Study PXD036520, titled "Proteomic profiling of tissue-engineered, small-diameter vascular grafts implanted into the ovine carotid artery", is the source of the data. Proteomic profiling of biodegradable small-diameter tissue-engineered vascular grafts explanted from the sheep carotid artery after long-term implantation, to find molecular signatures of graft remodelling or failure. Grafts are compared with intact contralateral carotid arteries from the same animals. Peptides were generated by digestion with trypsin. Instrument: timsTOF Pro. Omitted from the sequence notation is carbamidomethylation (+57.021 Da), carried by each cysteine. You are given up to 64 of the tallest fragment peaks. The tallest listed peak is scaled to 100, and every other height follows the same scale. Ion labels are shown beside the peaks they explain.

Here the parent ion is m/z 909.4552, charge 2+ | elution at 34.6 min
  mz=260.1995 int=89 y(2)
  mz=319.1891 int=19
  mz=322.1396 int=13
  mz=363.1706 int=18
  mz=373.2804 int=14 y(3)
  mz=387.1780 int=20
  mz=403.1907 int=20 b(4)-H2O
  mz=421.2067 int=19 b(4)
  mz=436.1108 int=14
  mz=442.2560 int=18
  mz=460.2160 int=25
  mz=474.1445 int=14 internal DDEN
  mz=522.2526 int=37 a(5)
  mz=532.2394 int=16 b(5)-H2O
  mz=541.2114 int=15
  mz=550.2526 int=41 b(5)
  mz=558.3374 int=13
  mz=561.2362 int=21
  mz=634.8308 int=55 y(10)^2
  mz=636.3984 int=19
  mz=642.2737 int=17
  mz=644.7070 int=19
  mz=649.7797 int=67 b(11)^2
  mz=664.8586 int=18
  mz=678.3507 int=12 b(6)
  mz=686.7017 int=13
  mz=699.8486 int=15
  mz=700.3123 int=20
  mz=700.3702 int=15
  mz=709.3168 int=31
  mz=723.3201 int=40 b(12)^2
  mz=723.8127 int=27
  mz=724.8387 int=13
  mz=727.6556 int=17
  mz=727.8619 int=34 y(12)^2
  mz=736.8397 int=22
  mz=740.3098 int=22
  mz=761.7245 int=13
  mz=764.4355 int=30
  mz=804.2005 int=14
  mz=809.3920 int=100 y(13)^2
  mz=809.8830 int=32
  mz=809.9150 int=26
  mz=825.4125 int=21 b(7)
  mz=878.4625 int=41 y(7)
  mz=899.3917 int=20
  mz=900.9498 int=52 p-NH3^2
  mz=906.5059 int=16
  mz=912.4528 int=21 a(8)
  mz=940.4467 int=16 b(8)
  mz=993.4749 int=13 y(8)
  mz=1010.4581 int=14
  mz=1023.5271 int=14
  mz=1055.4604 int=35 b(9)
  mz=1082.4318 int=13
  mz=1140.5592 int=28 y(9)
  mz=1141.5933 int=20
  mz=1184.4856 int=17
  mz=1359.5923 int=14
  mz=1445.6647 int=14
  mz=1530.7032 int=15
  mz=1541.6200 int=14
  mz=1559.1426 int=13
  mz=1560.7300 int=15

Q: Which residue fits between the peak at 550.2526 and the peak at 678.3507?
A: Gap of 128.0981 observed, consistent with residue mass 128.0950 for lysine (K).

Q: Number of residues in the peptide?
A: Peptide length = 15 residues.

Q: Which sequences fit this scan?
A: SIYGEKFDDENFILK
Reliability: almost certain, 99%

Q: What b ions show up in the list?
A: b4, b5, b6, b7, b8, b9, b11 and b12.

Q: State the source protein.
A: Peptidyl-prolyl cis-trans isomerase (JEQ12_003591, A0A836D0K9), residues 106 to 120 (not unique: other genes encoding it, 9).